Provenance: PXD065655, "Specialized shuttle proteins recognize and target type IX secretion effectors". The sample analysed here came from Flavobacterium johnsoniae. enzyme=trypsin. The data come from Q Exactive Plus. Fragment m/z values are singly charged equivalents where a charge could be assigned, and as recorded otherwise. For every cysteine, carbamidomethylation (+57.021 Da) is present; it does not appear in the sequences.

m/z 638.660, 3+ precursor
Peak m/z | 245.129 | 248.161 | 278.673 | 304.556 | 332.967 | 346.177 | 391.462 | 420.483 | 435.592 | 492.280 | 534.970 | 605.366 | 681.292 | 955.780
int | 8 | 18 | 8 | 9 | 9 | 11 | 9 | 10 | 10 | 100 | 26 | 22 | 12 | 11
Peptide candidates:
- TGFDM[Oxidation]IVTGSGQVIPFTK (prob. 60%)
Peak identities:
245.129: int(PF)
248.161: y2
346.177: int(PFT)
492.280: y4
605.366: y5
681.292: b6